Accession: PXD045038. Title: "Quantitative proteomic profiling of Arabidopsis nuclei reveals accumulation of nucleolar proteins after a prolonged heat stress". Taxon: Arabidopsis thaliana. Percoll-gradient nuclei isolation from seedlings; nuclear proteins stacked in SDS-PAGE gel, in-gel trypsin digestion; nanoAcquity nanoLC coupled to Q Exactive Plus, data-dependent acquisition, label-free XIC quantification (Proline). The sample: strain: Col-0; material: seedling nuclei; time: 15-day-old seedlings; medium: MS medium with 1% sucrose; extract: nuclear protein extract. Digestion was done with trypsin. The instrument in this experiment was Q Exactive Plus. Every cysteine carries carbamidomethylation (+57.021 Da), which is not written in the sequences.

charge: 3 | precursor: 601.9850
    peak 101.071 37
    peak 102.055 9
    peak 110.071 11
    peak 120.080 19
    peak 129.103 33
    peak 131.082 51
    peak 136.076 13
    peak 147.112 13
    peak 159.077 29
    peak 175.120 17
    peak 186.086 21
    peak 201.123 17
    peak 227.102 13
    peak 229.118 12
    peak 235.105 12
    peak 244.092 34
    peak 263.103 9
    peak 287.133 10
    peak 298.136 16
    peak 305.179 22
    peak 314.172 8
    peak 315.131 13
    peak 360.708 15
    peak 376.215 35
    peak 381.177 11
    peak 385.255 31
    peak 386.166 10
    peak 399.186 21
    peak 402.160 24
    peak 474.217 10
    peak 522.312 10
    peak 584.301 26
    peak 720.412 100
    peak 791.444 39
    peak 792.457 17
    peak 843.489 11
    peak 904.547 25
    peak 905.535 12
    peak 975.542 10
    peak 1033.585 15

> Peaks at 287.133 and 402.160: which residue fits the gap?
Measured gap 115.027 versus residue mass 115.027: a match to aspartate (D).

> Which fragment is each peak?
175.120 is y1 | 385.255 is y3 | 522.312 is y4 | 720.412 is y6 | 360.708 is y6^2 | 791.444 is y7 | 904.547 is y8 | 1033.585 is y9 | 159.077 is b2 | 287.133 is b3 | 402.160 is b4 | 131.082 is a2 | 186.086 is AN internal | 201.123 is DI-28 internal | 229.118 is DI internal | 244.092 is QD internal | 314.172 is AEL internal | 315.131 is AQD internal | 386.166 is ANAE internal | 101.071 is Imm-Q | 102.055 is Imm-E | 110.071 is Imm-H

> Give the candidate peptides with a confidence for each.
{"SAQDIANAELAPTHPIR": "98%"}

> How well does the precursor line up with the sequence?
Calculation gives m/z 601.9831, hence an error of +3.1 ppm.

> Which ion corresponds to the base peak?
You are looking at y6 at m/z 720.412, which corresponds to the last 6 residues (PTHPIR), charge 1+.

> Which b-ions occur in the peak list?
b2, b3 and b4.